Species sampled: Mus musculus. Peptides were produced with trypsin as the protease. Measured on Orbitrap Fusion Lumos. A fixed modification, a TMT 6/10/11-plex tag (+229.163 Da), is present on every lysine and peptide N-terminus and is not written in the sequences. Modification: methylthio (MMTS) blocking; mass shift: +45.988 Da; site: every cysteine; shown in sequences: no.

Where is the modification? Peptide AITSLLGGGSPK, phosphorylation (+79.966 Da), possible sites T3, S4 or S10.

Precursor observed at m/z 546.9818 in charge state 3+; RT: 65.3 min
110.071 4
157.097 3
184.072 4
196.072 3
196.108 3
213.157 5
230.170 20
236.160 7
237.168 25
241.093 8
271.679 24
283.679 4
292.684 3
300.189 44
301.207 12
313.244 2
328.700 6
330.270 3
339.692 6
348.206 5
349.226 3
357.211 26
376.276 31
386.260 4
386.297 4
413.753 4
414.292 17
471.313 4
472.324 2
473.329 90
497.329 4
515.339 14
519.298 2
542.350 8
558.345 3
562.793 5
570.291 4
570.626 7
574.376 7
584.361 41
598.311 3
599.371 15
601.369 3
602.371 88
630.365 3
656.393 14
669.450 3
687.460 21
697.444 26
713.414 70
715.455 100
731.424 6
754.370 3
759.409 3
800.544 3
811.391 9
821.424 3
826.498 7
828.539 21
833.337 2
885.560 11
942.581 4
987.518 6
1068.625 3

ion(s): b4 at 602.371, b5 at 715.455 and b6 at 828.539 | fits: S10 | does not fit: S4. The observation of b4 at 602.371, b5 at 715.455 and b6 at 828.539 is consistent with S10 and inconsistent with T3. The modification is on S10: AITSLLGGGS(ph)PK.

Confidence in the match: 0.99
Assigned peaks: cleaved tag (230.170) | y2++ (237.168) | y3-H3PO4++ (271.679) | y4-H3PO4++ (300.189) | b1 (301.207) | y5-H3PO4++ (328.700) | y6-H3PO4++ (357.211) | y1 (376.276) | a2 (386.297) | y7-H3PO4++ (413.753) | b2 (414.292) | y2 (473.329) | b3-H2O (497.329) | b3 (515.339) | y3-H3PO4 (542.350) | a4 (574.376) | b4-H2O (584.361) | y4-H3PO4 (599.371) | b4 (602.371) | y5-H3PO4 (656.393) | a5 (687.460) | b5-H2O (697.444) | y6-H3PO4 (713.414) | b5 (715.455) | y5 (754.370) | a6 (800.544) | y6 (811.391) | y7-H3PO4 (826.498) | b6 (828.539) | b7 (885.560) | b8 (942.581) | b10-H3PO4 (1068.625)